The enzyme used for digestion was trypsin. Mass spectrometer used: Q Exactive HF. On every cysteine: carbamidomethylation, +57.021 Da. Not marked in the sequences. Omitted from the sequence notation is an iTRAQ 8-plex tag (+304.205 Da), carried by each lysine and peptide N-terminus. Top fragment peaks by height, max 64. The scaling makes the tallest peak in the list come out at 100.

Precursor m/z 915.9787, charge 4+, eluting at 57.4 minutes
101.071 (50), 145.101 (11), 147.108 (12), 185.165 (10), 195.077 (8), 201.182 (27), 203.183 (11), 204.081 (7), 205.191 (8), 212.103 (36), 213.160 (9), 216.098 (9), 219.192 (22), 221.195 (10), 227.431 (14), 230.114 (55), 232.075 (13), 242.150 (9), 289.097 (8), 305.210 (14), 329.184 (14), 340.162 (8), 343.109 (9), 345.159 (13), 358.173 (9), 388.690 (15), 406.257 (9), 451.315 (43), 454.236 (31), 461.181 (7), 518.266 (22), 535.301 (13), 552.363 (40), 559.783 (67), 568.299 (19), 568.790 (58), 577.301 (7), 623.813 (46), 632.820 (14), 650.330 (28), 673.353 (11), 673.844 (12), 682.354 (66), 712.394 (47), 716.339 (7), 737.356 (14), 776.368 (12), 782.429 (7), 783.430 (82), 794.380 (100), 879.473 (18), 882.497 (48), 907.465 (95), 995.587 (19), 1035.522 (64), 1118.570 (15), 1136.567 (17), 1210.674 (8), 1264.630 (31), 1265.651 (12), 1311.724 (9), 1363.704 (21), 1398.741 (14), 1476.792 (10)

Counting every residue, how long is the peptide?
Peptide length = 29 residues.

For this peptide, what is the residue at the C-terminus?
Lysine, written K.

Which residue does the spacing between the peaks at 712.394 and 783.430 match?
Gap 71.036: alanine (A), residue mass 71.037.

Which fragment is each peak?
y1 = 451.315; y2 = 552.363; y3 = 712.394; y4 = 783.430; y5 = 882.497; y6 = 995.587; y8 = 1210.674; y9 = 1311.724; y10 = 1398.741; b1 = 406.257; b2 = 535.301; b3 = 650.330; b4 = 737.356; b5 = 794.380; b6 = 907.465; b7 = 1035.522; b8 = 1136.567; b9 = 1264.630; b10 = 1363.704; b11 = 1476.792; b5-H2O = 776.368; b8-H2O = 1118.570; a6 = 879.473; internal VI-CO = 185.165; internal CA-CO = 204.081; internal QT-H2O = 212.103; internal VI = 213.160; internal SQ = 216.098; internal QT = 230.114; internal CA = 232.075; internal LQ = 242.150; internal QC = 289.097; internal TQV = 329.184; internal QTQ-H2O = 340.162; internal CAL = 345.159; internal QTQ = 358.173; internal ATQC = 461.181; Q immonium = 101.071; tag ion = 305.210

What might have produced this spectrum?
TEDSGLQTQVIAAATQCALSTSQLVACTK
Confidence: 0.99

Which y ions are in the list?
y1, y2, y3, y4, y5, y6, y8, y9 and y10.

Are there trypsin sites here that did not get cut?
No missed cleavages.

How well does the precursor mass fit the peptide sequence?
Theoretical m/z 915.9813; mass error -2.8 ppm.

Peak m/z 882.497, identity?
The ion at m/z 882.497 is y5, corresponding to the last 5 residues (VACTK), charge 1+.